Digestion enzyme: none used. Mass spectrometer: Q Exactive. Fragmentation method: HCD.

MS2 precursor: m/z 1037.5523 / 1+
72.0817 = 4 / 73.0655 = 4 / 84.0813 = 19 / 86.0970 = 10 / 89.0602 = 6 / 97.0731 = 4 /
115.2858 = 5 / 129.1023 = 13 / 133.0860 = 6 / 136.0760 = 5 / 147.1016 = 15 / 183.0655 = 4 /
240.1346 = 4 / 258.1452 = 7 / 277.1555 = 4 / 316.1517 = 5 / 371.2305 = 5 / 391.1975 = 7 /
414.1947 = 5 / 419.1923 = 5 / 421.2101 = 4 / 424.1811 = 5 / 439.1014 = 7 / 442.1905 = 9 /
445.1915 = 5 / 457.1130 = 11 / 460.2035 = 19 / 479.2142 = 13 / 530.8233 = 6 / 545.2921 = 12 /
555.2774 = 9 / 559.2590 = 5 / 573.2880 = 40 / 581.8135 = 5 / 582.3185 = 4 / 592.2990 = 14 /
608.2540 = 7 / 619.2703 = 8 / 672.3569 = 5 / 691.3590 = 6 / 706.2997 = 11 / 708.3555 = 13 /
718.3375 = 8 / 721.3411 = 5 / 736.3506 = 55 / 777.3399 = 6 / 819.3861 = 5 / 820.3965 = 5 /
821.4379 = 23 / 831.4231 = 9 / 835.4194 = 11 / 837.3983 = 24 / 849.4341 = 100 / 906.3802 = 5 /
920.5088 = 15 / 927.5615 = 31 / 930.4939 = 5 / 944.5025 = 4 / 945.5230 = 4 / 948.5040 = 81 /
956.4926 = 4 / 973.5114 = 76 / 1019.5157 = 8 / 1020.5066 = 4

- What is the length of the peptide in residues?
  Length: 9 residues.

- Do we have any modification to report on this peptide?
  No modifications to list.

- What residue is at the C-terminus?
  Alanine (A)

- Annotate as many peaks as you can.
  72.0817 imm V, 84.0813 imm K-NH3, 86.0970 imm L/I, 136.0760 imm Y, 258.1452 b2, 277.1555 internal IY, 316.1517 internal SDI, 442.1905 b4-H2O, 445.1915 internal ESDI, 460.2035 b4, 479.2142 internal SDIY, 545.2921 a5, 555.2774 b5-H2O, 573.2880 b5, 708.3555 a6, 718.3375 b6-H2O, 736.3506 b6, 821.4379 a7, 831.4231 b7-H2O, 849.4341 b7, 920.5088 a8, 930.4939 b8-H2O, 948.5040 b8

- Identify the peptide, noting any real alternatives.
  #1 KESDIYIVA - 99%

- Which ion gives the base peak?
  Ion b7 is the peak at m/z 849.4341: the first 7 residues (KESDIYI), charge 1+.